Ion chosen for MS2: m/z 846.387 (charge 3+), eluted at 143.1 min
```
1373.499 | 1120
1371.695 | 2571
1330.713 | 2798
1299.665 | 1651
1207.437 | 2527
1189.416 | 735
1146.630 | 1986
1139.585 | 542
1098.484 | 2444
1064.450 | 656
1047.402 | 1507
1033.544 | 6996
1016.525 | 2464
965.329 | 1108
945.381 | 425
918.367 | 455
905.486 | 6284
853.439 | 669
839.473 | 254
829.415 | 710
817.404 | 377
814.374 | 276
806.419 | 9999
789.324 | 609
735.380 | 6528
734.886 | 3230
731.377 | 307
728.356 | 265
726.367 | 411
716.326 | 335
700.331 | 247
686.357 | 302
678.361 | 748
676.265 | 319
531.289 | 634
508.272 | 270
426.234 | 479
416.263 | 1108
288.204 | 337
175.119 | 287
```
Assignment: GNAPSSM[Oxidation]GAEEC[Carbamidomethyl]PSIQVAGFDLQR (very strong)
Formula: C104H165N31O39S2
Matched intensity: 70%
Bonds covered: 13 of 23
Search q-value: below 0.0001
Protein match: TB2/DP1, HVA22 family protein (BN1205_077410, B9PLF1)
Protein positions: 6-29
Protein's organism: Toxoplasma gondii
Observed mass: 2536.139 Da
Fragment matches: 175.119 = y1, 416.263 = y3, 531.289 = y4, 678.361 = y5, 735.380 = y6, 806.419 = y7, 905.486 = y8, 1033.544 = y9, 1146.630 = y10, 1330.713 = y12, 789.324 = b9, 918.367 = b10, 1047.402 = b11, 1207.437 = b12, 1016.525 = y9-NH3, 508.272 = y9-H2O^2, 426.234 = internal-PSIQ

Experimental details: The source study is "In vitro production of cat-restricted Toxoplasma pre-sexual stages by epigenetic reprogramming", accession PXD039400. The study covers Homo sapiens and Toxoplasma gondii RH. The sample: strain: RH AP2XII-1 mAID / AP2XI-2 mAID; material: infected human foreskin fibroblast cells; genotype: AP2XII-1 and AP2XI-2 conditional double knockdown (auxin-inducible degron); treatment: indole-3-acetic acid (AP2 depletion); time: 48 h; medium: DMEM with 10% fetal bovine serum. Protein cleavage by trypsin. Measured on Q Exactive HF.